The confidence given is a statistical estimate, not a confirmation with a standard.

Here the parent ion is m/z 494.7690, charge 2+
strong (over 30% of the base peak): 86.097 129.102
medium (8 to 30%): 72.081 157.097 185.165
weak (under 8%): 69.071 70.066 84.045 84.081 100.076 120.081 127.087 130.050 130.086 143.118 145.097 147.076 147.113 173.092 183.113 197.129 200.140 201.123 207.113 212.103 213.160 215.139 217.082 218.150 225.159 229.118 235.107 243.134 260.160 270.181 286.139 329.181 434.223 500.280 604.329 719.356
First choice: GVIDGLSEAK
Certainty: 99%
Modifications: none
Formula: C42H73N11O16
Monoisotopic mass: 987.5237 Da
Share of listed intensity explained: 84%
Bond coverage: 6 of 9
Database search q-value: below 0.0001
Protein: assimilatory sulfite reductase (NADPH) (BG04_31, A0A0B6AJV0)
Residues: 203-212
Taxon: Priestia megaterium
Fragment ions:
147.113: y1 +K
218.150: y2 +A
434.223: y4 +SE
604.329: y6 +GL
719.356: y7 +D
157.097: b2 +GV
270.181: b3 +I
130.086: y1-NH3
200.140: y2-H2O
201.123: y2-NH3
329.181: y3-H2O
129.102: a2
185.165: VI-CO internal
213.160: VI internal
217.082: SE internal
229.118: ID internal
286.139: IDG internal
72.081: immonium V
84.045: immonium E-H2O
84.081: immonium K-NH3
86.097: immonium L/I

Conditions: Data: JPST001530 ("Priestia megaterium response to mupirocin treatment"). organism=Priestia megaterium NBRC 15308 = ATCC 14581. Experimental condition: strain: NBRC 15308 (ATCC 14581). The proteins had been digested by trypsin. Spectra from Q Exactive.